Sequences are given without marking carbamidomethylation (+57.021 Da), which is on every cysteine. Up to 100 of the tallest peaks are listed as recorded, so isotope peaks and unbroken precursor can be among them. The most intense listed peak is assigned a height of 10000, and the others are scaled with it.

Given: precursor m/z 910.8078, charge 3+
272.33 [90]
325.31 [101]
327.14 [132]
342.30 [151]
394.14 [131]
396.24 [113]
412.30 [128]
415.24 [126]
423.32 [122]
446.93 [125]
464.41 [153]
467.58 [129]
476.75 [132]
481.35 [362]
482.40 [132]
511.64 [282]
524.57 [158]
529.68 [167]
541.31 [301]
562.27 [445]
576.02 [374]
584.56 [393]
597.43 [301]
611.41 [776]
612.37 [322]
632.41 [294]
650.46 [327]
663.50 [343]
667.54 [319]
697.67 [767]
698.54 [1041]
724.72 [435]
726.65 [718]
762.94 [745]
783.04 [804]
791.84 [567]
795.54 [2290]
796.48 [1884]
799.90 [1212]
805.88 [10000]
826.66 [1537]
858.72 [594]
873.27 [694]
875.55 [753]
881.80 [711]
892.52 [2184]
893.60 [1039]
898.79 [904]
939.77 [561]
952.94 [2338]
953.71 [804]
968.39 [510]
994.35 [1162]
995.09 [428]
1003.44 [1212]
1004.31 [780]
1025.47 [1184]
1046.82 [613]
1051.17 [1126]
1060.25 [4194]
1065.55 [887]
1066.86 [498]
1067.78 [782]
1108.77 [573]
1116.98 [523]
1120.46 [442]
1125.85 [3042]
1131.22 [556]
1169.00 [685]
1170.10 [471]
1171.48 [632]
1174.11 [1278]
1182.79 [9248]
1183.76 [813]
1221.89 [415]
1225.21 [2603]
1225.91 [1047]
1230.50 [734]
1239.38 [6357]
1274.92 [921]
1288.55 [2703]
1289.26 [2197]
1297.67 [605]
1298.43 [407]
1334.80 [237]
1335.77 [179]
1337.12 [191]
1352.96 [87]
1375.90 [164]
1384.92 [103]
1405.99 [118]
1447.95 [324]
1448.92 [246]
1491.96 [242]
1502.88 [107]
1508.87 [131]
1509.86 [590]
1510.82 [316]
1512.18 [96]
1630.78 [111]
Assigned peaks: 481.35 (y4), 482.40 (y4 M+1), 611.41 (b5), 805.88 (y21+++), 826.66 (y7), 939.77 (y17++), 1003.44 (b18++), 1051.17 (b19-H2O++), 1060.25 (b19++), 1065.55 (b9), 1125.85 (b20++), 1182.79 (b21++), 1221.89 (y10), 1239.38 (b22++), 1288.55 (b23++), 1491.96 (b14-H2O), 1509.86 (b14), 1510.82 (b14 M+1)
Matches:
- ISDER[Label:13C(6)15N(4)]IEVIQGGSDR[Label:13C(6)15N(4)]NDTIMNIVK[Label:13C(6)15N(2)] - 98%
PTMs: a heavy SILAC label on R5, a heavy SILAC label on R15 and a heavy SILAC label on K24 | Formula: C94[13C]18H192N24[15N]10O41S | Precursor error: +0.1 ppm | Explained intensity: 47% | Bonds covered: 12 of 23 | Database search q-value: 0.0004 | From protein: Ribitol-5-phosphate cytidylyltransferase 1 (tarI1, Q99WW8) | Location: 70-93 | Organism: Staphylococcus aureus | Precursor neutral mass: 2729.402 Da | Order taken from the database: I1-D3, E4-R5, I6-E7, V8-I9, Q10-D14, R15-D17

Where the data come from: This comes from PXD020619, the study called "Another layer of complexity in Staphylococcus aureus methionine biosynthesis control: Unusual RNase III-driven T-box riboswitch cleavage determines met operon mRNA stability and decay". The specimen is from Staphylococcus aureus subsp. aureus str. Newman. The sample: strain: Newman; material: cells; medium: chemically defined medium without methionine; treatment: methionine addition after methionine deprivation; dose: 10 mM methionine. The digest was prepared with trypsin. Fragment m/z values are accurate only to about 0.5.